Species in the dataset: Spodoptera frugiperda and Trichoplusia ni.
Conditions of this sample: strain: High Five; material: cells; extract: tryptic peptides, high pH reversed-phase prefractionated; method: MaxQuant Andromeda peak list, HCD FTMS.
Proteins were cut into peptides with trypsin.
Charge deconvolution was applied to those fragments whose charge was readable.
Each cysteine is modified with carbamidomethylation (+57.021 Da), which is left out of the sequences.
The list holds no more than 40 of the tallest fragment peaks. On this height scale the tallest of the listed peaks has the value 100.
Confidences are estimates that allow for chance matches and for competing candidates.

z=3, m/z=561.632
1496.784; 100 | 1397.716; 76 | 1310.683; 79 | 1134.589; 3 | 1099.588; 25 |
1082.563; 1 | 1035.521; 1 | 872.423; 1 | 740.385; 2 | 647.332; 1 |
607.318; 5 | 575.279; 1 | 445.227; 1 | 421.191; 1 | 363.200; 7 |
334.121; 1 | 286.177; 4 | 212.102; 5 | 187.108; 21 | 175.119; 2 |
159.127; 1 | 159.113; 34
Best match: SVVSPNPIGTRPDSTR - confident
Modified residues: none
Formula: C70H119N23O25
Observed mass: 1681.874 Da
Residues whose order the peaks leave open: S1-V2, P7-I8, G9-R11, P12-D13, S14-T15
Assigned peaks: [(1496.784, "y_14"), (1310.683, "y_12"), (1397.716, "y_13"), (159.113, "a_2"), (1099.588, "y_10"), (187.108, "b_2"), (363.200, "y_3"), (212.102, "internal PN"), (607.318, "y_11 2+"), (286.177, "b_3"), (175.119, "y_1"), (740.385, "y_14-NH3 2+"), (647.332, "y_12-NH3 2+"), (872.423, "y_8-NH3"), (1082.563, "y_10-NH3"), (445.227, "y_8 2+"), (575.279, "y_5")]